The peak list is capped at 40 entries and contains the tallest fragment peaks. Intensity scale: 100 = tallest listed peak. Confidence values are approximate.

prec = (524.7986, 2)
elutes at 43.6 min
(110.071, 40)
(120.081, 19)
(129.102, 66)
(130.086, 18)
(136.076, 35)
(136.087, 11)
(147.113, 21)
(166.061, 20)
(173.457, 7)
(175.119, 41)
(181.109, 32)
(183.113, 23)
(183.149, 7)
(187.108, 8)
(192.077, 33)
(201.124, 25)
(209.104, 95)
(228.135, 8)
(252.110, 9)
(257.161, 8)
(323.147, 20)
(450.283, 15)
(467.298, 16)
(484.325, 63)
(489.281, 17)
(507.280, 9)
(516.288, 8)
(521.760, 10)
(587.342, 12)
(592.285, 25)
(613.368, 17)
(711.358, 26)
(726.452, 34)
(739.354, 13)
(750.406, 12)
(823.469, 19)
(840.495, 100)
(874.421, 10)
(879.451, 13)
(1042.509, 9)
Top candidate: AHNLEPIVR - almost certain, 99%
Molecular formula: C46H77N15O13
Monoisotopic mass: 1047.5825 Da
Bond coverage: 6 of 8
Protein match: RNA-binding protein, YhbY family (HMPREF0397_1142, D5RD57)
Position in protein: 13-21
Taxon: Fusobacterium nucleatum
Precursor neutral mass: 1047.583 Da
Fragment matches:
(110.071, 40) imm(H)
(120.081, 19) n/a
(129.102, 66) n/a
(130.086, 18) n/a
(136.076, 35) n/a
(136.087, 11) n/a
(147.113, 21) n/a
(166.061, 20) n/a
(173.457, 7) n/a
(175.119, 41) y1
(181.109, 32) a2
(183.113, 23) n/a
(183.149, 7) n/a
(187.108, 8) n/a
(192.077, 33) n/a
(201.124, 25) n/a
(209.104, 95) b2
(228.135, 8) int NL
(252.110, 9) int HN
(257.161, 8) y2-NH3
(323.147, 20) b3
(450.283, 15) n/a
(467.298, 16) y4-NH3
(484.325, 63) y4
(489.281, 17) y8^2+
(507.280, 9) n/a
(516.288, 8) precursor-NH3^2+
(521.760, 10) n/a
(587.342, 12) n/a
(592.285, 25) n/a
(613.368, 17) y5
(711.358, 26) n/a
(726.452, 34) y6
(739.354, 13) n/a
(750.406, 12) n/a
(823.469, 19) y7-NH3
(840.495, 100) y7
(874.421, 10) n/a
(879.451, 13) n/a
(1042.509, 9) n/a

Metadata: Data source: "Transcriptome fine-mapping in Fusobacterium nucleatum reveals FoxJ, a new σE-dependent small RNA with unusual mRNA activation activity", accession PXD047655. The origin of the sample is Fusobacterium nucleatum subsp. nucleatum ATCC 23726. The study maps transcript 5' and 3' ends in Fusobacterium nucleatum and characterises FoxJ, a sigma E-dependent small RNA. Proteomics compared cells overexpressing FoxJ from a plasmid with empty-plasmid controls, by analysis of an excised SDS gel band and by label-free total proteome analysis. Digest: trypsin. The fragmentation method was HCD, and the measurements were made on Orbitrap Fusion.